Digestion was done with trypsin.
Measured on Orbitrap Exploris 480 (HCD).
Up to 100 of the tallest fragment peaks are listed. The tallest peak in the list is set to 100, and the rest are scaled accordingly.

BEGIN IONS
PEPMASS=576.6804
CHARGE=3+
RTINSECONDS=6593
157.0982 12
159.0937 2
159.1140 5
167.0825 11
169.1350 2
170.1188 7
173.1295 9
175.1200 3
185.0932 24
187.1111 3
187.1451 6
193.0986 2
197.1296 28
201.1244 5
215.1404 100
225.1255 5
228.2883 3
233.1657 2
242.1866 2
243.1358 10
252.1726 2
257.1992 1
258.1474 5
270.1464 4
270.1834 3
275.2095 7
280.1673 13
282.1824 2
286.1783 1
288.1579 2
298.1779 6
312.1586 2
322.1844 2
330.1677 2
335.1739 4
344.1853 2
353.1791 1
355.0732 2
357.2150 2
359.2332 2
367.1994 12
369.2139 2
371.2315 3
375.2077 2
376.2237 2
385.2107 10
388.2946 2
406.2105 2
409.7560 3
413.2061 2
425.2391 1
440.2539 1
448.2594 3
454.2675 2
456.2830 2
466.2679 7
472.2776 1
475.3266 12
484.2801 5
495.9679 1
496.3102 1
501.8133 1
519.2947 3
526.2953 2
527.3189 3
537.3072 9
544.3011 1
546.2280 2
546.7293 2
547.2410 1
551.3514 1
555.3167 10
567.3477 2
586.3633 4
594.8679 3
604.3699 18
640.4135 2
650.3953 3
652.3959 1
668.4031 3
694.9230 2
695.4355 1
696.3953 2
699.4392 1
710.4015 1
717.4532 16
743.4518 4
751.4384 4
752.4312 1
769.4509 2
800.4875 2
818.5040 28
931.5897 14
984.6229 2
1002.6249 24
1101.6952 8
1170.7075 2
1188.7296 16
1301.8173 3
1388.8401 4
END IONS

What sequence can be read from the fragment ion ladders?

The 3+ precursor ion, m/z 576.6804, has neutral mass 1727.019 Da.

Stepping through the y ions from the C-terminus, beginning from water plus a proton (19.018):
y2 275.2095: +256.1917 = tentatively K + K
y3 388.2946: +113.0851 = L/I
y4 475.3266: +87.0320 = S
y5 604.3699: +129.0433 = E
y6 717.4532: +113.0833 = L/I
y7 818.5040: +101.0508 = T
y8 931.5897: +113.0857 = L/I
y9 1002.6249: +71.0352 = A
y10 1101.6952: +99.0703 = V
y11 1188.7296: +87.0344 = S
y12 1301.8173: +113.0877 = L/I
y13 1388.8401: +87.0228 = S
From the last y ion to the intact peptide (MH+): 339.19 = residues left unassigned

So far the sequence reads [gap 339.19]SLSVALTLESL[gap 256.1917], with masses in place of the unread parts. Read L as L or I.

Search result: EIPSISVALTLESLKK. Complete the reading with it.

EIP accounts for the 339.19 gap (calc. 339.179).
KK accounts for the 256.1917 gap (calc. 256.190).
Peptide mass: 1727.008 Da (calculated).

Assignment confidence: high
Fragment assignments:
157.0982 → PS-CO internal
159.1140 → SV-CO internal
167.0825 → PS-H2O internal
173.1295 → SI-CO internal
185.0932 → PS internal
187.1111 → SV internal
201.1244 → SI internal
215.1404 → a2
225.1255 → b2-H2O
242.1866 → LK internal
243.1358 → b2
257.1992 → y2-H2O
258.1474 → SVA internal
270.1464 → SIS-H2O internal
275.2095 → y2
280.1673 → IPS-H2O internal
286.1783 → ALT internal
288.1579 → SIS internal
298.1779 → IPS internal
312.1586 → LES-H2O internal
330.1677 → LES internal
344.1853 → TLE internal
359.2332 → y6(2+)
371.2315 → ISVA internal
385.2107 → PSIS internal
388.2946 → y3
409.7560 → y7(2+)
475.3266 → y4
484.2801 → PSISV internal
495.9679 → y14(3+)
501.8133 → y9(2+)
551.3514 → y10(2+)
555.3167 → PSISVA internal
586.3633 → y5-H2O
594.8679 → y11(2+)
604.3699 → y5
694.9230 → y13(2+)
699.4392 → y6-H2O
717.4532 → y6
743.4518 → y14(2+)
800.4875 → y7-H2O
818.5040 → y7
931.5897 → y8
984.6229 → y9-H2O
1002.6249 → y9
1101.6952 → y10
1170.7075 → y11-H2O
1188.7296 → y11
1301.8173 → y12
1388.8401 → y13